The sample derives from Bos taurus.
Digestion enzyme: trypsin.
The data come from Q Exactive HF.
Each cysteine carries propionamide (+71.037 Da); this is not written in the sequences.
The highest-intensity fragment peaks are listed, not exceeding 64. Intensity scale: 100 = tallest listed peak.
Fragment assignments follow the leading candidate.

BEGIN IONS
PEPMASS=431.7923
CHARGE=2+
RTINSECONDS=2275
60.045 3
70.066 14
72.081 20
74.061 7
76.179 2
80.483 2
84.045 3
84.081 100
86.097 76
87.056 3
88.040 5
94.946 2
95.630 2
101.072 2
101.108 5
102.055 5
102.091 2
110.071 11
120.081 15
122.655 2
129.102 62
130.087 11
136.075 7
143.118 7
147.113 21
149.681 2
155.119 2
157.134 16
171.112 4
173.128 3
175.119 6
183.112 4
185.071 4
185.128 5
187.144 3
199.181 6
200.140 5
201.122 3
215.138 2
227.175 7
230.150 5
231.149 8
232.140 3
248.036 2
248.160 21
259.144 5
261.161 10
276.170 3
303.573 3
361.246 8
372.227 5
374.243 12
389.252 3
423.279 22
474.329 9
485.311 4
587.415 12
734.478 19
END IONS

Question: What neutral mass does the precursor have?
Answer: Neutral mass: 861.570 Da; formula: (m/z − 1.00728) × 2.

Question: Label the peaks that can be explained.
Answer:
| m/z | ion |
|---|---|
| 147.113 | y1 |
| 248.160 | y2 |
| 361.246 | y3 |
| 474.329 | y4 |
| 587.415 | y5 |
| 734.478 | y6 |
| 276.170 | b2 |
| 389.252 | b3 |
| 129.102 | y1-H2O |
| 130.087 | y1-NH3 |
| 230.150 | y2-H2O |
| 259.144 | b2-NH3 |
| 372.227 | b3-NH3 |
| 485.311 | b4-NH3 |
| 101.108 | a1 |
| 423.279 | parent-NH3 2+ |
| 374.243 | internal FLL |
| 74.061 | imm(T) |
| 84.081 | imm(K-NH3) |
| 86.097 | imm(L/I) |
| 120.081 | imm(F) |

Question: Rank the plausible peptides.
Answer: {"KFLLITK": "almost certain"}

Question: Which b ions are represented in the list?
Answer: b2 and b3.

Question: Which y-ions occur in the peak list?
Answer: y1, y2, y3, y4, y5 and y6.

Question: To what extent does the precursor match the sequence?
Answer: The calculated m/z equals 431.7917; accordingly, the error equals +1.5 ppm.

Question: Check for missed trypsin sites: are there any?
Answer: Missed sites: 1, after K1.